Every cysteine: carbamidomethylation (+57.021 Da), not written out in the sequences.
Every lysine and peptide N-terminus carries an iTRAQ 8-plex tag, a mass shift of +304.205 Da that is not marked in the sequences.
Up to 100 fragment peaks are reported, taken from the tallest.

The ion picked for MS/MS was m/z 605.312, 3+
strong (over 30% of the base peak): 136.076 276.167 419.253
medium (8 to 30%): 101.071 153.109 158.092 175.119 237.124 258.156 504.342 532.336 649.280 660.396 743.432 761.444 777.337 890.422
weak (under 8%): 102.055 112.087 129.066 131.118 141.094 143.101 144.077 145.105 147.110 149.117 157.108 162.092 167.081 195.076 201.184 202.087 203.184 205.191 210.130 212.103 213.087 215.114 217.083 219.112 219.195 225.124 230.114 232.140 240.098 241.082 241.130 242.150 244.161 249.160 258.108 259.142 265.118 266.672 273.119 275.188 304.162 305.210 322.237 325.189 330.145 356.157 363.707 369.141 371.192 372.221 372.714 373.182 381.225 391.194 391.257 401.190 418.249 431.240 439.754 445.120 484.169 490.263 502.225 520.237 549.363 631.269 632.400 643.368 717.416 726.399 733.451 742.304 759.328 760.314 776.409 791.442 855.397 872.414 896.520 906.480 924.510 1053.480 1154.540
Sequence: NLQTYLQEEDTR 99%
Modifications: only the fixed ones
Elemental formula: C70[13C]7H124N21[15N]O28
Matched intensity: 76%
Bonds covered: 11 of 11
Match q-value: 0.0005
Protein: Nipped-B protein (Nipbl, A0A0G2K0J4)
Location: 2230-2241
Fragment ions: b1 (419.253); y2 (276.167); immonium Y (136.076); b2 (532.336); y2-18 (258.156); y1 (175.119); b3 (660.396); b4-18 (743.432); a2 (504.342); y1-17 (158.092); immonium Q (101.071); internal-TY-28 (237.124); y5 (649.280); y6 (777.337); y7 (890.422); b4 (761.444); internal-QT-18 (212.103); y4 (520.237); y6-17 (760.314); y2-17 (259.142); internal-LQ (242.150); y6-18 (759.328); y3 (391.194); a1 (391.257); immonium R-17 (112.087); internal-TY (265.118); internal-QE-18 (240.098); cleaved tag (305.210); y5-18 (631.269); y8 (1053.480); a3 (632.400); immonium E (102.055); y4-18 (502.225); internal-QT (230.114); internal-QE (258.108); b5 (924.510); y9 (1154.540); y3-18 (373.182); a5 (896.520); b3-17 (643.368); a4 (733.451); y7-18 (872.414); internal-LQE (371.192); y1-18 (157.108); internal-DT (217.083)

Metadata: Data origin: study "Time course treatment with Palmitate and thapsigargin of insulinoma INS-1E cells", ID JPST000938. Species: Rattus rattus. Sample details: material: INS-1E insulinoma cells; strain: INS-1E. Proteins were cut into peptides with trypsin. Instrument and fragmentation method: LTQ Orbitrap Velos, HCD.